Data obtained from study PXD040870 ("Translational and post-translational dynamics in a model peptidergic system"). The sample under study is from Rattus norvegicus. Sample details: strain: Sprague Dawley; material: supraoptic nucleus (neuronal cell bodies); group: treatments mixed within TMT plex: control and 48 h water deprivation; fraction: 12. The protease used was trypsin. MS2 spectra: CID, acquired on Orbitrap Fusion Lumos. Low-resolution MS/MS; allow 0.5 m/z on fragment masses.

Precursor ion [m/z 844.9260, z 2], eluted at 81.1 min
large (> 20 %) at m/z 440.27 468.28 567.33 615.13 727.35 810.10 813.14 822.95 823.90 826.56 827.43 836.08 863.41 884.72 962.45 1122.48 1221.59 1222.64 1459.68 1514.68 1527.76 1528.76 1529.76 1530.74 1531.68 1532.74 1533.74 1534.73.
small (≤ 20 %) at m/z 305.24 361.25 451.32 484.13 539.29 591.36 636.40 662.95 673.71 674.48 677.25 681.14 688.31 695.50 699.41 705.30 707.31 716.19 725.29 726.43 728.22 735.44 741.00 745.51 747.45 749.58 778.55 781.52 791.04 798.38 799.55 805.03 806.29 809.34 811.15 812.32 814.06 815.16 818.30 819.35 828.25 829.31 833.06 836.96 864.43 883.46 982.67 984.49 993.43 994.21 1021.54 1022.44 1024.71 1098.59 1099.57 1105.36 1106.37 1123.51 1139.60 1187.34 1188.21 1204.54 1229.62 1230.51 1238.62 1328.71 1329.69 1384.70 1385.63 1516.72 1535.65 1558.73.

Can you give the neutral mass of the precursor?
1687.837 Da, found by subtracting 1.00728 from the m/z and multiplying the difference by 2.

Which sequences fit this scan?
(tmtpro)-YVC(cam)VGTNMVGER
Estimated confidence: 99%

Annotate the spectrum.
361.25 is y3 | 440.27 is a1 | 468.28 is b1 | 539.29 is a2 | 567.33 is b2 | 591.36 is y5 | 688.31 is y6-NH3 | 699.41 is a3 | 705.30 is y6 | 727.35 is b3 | 728.22 is b3 iso1 | 798.38 is a4 | 806.29 is y7 | 826.56 is b4 | 827.43 is b4 iso1 | 836.08 is parent-H2O++ | 863.41 is y8 | 864.43 is y8 iso1 | 883.46 is b5 | 962.45 is y9 | 984.49 is b6 | 1098.59 is b7 | 1099.57 is b7 iso1 | 1122.48 is y10 | 1123.51 is y10 iso1 | 1204.54 is y11-NH3 | 1221.59 is y11 | 1222.64 is y11 iso1 | 1229.62 is b8 | 1230.51 is b8 iso1 | 1328.71 is b9 | 1329.69 is b9 iso1 | 1385.63 is b10 | 1514.68 is b11